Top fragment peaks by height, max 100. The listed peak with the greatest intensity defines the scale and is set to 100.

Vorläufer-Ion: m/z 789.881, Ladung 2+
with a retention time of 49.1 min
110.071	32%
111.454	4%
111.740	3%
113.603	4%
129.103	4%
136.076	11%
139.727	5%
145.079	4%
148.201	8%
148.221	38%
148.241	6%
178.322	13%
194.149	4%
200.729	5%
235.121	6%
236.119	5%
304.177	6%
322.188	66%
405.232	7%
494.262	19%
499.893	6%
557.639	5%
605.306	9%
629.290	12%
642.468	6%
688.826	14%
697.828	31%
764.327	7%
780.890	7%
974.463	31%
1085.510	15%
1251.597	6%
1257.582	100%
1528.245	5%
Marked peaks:
494.262	y4+
974.463	y8+
1257.582	y11+ +PGE
629.290	y11++
697.828	y12++ +H
322.188	b3+ +IAH
605.306	b6+ +PGE
1085.510	b10+
129.103	y1-H2O+
688.826	y12-H2O++
304.177	b3-H2O+
235.121	internal HP
110.071	imm. H
136.076	imm. Y
Putative IDs:
1. IAHPGEPGYYPSYK (fairly high)
Modified residues: none | Molecular formula: C75H103N17O21 | Share of listed intensity explained: 71% | Bond coverage: 4 of 13 | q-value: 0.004

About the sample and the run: Organisms in this study: Yarrowia lipolytica and Rhodotorula toruloides. The sample: strain: IFO0880; material: cells; method: label-free data-dependent acquisition, Orbitrap Fusion Lumos. The digest was prepared with trypsin. Method used for fragmentation: HCD.